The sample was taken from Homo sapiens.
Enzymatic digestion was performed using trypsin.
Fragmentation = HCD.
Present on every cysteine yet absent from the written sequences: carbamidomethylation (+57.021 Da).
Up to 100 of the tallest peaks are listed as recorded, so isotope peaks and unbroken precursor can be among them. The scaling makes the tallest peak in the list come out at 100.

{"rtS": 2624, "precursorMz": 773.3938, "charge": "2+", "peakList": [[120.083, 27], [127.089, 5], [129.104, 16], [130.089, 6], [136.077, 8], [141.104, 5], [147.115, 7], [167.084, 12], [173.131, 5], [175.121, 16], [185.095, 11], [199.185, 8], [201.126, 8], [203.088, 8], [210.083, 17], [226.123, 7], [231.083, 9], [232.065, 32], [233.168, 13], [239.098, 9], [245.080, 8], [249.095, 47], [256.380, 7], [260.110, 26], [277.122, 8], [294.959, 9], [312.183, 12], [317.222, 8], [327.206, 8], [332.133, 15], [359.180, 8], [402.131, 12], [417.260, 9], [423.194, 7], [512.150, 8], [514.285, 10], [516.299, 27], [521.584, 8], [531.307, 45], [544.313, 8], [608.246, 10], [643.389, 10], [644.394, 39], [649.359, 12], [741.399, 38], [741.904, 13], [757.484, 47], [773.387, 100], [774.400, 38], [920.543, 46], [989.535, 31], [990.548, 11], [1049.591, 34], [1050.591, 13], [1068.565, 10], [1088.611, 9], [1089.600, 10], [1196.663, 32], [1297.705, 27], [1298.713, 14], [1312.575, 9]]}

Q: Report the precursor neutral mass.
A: The m/z less the proton mass (1.00728), all multiplied by 2, is 1544.773 Da.

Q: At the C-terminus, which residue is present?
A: Residue: lysine (K).

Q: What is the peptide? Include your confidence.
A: M[Oxidation]TTFEYLINNRK (99%)

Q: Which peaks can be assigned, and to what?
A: 120.083 (imm. F) | 129.104 (y1-H2O) | 130.089 (y1-NH3) | 136.077 (imm. Y) | 147.115 (y1) | 185.095 (b2-CH4SO) | 231.083 (b2-H2O) | 249.095 (b2) | 277.122 (internal-FE) | 332.133 (b3-H2O) | 417.260 (y3) | 514.285 (y4-NH3) | 516.299 (y8-H2O^2) | 531.307 (y4) | 608.246 (b5-H2O) | 644.394 (y5) | 649.359 (y10^2) | 741.399 (parent-CH4SO^2) | 741.904 (parent-CH4SO^2 13C) | 757.484 (y6) | 920.543 (y7) | 1049.591 (y8) | 1050.591 (y8 13C) | 1196.663 (y9) | 1297.705 (y10) | 1298.713 (y10 13C)

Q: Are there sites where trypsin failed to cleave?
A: After R11; 1 in total.

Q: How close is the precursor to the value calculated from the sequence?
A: m/z calculated: 773.3901. Resulting error: +4.7 ppm.